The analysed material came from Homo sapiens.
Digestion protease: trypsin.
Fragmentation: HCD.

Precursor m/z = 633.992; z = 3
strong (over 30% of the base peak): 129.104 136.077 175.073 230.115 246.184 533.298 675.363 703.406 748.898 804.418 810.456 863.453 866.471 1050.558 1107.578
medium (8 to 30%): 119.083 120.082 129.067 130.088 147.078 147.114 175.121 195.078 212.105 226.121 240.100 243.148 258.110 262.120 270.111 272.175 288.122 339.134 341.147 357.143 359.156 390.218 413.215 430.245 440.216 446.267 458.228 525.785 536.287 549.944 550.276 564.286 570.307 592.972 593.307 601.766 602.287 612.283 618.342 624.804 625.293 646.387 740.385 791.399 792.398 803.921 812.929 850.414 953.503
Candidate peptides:
1) SSTQFNKGPSYGLSAEVK - confident
Mods: none; Molecular formula: C83H130N22O29; Protein: Calponin-2 (CNN2, Q99439); Residues: 2-19; Taxon: Homo sapiens; Measured neutral mass: 1898.954 Da
Interpreted peaks: {"120.082": "immonium F", "129.104": "y1-H2O", "130.088": "y1-NH3", "136.077": "immonium Y", "147.078": "a2", "147.114": "y1", "175.073": "b2", "212.105": "TQ-H2O internal", "230.115": "TQ internal", "243.148": "NK internal", "246.184": "y2", "258.110": "b3-H2O", "262.120": "FN internal", "270.111": "SAE-H2O internal", "288.122": "SAE internal", "390.218": "FNK internal", "446.267": "y4", "525.785": "y10++", "533.298": "y5", "618.342": "y12++", "646.387": "y6", "675.363": "y13++", "703.406": "y7", "740.385": "y14-NH3++", "748.898": "y14++", "803.921": "y15-H2O++", "804.418": "y15-NH3++", "812.929": "y15++", "850.414": "b8", "863.453": "y16++", "866.471": "y8", "953.503": "y9", "1050.558": "y10", "1107.578": "y11"}